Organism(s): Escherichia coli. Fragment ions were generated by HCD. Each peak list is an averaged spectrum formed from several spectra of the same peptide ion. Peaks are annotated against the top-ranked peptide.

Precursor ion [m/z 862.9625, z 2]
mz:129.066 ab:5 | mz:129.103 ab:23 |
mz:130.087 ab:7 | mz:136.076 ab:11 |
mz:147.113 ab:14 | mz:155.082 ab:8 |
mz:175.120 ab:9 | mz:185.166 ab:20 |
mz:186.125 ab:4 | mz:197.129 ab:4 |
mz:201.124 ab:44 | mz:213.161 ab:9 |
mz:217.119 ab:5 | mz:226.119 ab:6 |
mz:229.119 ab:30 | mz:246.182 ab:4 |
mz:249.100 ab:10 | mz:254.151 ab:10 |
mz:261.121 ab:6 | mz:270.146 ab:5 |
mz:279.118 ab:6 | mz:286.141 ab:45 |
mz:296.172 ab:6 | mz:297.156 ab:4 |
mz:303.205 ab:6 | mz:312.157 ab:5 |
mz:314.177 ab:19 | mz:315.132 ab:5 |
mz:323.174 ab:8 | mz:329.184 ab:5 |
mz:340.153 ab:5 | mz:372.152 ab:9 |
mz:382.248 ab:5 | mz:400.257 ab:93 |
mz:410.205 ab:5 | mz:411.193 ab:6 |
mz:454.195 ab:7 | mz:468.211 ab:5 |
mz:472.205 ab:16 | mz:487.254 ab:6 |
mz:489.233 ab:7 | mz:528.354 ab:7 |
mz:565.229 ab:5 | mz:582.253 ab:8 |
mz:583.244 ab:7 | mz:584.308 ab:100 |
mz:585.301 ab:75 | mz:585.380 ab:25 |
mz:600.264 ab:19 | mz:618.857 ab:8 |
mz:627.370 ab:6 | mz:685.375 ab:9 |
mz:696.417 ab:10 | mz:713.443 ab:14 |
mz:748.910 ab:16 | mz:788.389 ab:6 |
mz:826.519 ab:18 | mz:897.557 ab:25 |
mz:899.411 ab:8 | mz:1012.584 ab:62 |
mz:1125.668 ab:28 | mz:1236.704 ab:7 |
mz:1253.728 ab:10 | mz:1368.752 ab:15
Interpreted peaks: y1 +K 147.113; y2 +V 246.182; y3 +G 303.205; y4 +P 400.257; y5 +K 528.354; y6 +G 585.380; y8 +LQ 826.519; y9 +A 897.557; y10 +D 1012.584; y11 +I 1125.668; y12 +Q 1253.728; y12^2+ 627.370; y13 +D 1368.752; y15^2+ +GA 748.910; b2 +DL 229.119; b3 +G 286.141; b5 +AD 472.205; b6 +Q 600.264; b9 +IDA 899.411; y1-H2O 129.103; y1-NH3 130.087; y4-H2O 382.248; y12-NH3 1236.704; y12-NH3^2+ 618.857; b5-H2O 454.195; b6-H2O 582.253; b6-NH3 583.244; a2 201.124; internal GA 129.066; internal PG 155.082; internal GK 186.125; internal PGV 254.151; internal ADQ 315.132; internal GADQ 372.152
Candidates:
* DLGADQIDALQGKPGVK | 0.99
Modifications: none
Elemental formula: C74H125N21O26
Theoretical neutral mass: 1723.9105 Da
Share of listed intensity explained: 61%
Cleavages seen: 14 of 16